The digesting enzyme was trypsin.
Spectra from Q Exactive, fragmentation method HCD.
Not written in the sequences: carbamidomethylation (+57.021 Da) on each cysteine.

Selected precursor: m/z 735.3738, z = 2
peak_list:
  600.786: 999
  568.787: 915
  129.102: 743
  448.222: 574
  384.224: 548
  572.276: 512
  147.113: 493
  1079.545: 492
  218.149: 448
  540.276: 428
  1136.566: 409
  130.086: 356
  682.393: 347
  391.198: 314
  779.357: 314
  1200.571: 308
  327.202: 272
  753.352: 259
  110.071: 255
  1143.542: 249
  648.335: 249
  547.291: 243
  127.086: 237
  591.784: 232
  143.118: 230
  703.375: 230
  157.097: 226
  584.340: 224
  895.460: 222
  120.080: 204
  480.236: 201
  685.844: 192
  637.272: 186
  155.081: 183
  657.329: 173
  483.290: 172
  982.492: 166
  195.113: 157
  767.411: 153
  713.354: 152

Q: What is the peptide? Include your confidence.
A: {"VGIGPSSSHTVGPM(+15.99)K": "near certain"}

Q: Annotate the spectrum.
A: 110.07 (imm H); 127.09 (int. GP-CO); 129.10 (a2); 130.09 (y1-NH3); 147.11 (y1); 155.08 (int. GP); 157.10 (b2); 327.20 (b4); 384.22 (y4-CH4SO); 391.20 (y3); 448.22 (y4); 480.24 (y9++); 483.29 (y5-CH4SO); 540.28 (b12++); 547.29 (y5); 568.79 (y12-CH4SO++); 572.28 (y11++); 584.34 (y6-CH4SO); 591.78 (y12-H2O++); 600.79 (y12++); 648.34 (y6); 657.33 (y13++); 685.84 (y14++); 703.38 (precursor-CH4SO++); 895.46 (y9-CH4SO); 982.49 (y10-CH4SO); 1079.55 (b12); 1136.57 (y12-CH4SO); 1143.54 (y11); 1200.57 (y12)